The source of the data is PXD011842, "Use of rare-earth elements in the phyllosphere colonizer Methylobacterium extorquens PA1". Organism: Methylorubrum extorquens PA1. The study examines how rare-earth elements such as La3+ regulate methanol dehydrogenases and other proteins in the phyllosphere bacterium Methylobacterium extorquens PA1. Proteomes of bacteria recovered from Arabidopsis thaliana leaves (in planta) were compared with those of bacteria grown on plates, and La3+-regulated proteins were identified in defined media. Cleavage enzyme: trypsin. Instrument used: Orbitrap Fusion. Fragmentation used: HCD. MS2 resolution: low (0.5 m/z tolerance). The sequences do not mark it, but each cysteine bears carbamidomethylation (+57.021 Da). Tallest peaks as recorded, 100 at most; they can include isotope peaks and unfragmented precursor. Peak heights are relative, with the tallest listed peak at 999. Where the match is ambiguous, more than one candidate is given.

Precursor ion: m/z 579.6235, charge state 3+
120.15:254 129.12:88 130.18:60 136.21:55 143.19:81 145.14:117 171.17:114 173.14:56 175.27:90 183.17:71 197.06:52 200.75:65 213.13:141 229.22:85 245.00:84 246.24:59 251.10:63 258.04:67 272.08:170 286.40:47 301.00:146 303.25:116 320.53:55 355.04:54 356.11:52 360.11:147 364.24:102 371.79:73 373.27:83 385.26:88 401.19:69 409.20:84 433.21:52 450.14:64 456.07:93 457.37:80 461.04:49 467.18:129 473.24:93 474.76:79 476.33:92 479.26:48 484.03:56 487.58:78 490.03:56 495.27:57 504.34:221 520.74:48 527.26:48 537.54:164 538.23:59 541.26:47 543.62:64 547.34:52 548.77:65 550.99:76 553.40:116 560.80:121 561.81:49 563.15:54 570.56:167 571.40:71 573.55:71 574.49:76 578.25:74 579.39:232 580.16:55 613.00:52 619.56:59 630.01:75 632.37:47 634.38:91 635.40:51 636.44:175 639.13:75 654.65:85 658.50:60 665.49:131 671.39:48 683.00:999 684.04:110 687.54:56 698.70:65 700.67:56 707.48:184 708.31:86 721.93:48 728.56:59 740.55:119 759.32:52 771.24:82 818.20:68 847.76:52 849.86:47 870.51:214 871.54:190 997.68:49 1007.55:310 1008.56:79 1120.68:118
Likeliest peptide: SGIDPFLHYAWFGAR (0.50); or SGLDPFLHYAWFGAR (0.50)
The sequence fits with Ile and with Leu.
Explained peaks (best match):
683.00,y11^2
1007.55,y8
120.15,F immonium
504.34,y8^2
870.51,y7
707.48,y6
636.44,y5
560.80,y9^2
740.55,y12^2
1120.68,y9
145.14,b2
303.25,y3
634.38,y10^2
175.27,y1
708.31,y6 M+1
229.22,y2-NH3
373.27,b4
1008.56,y8 M+1
136.21,Y immonium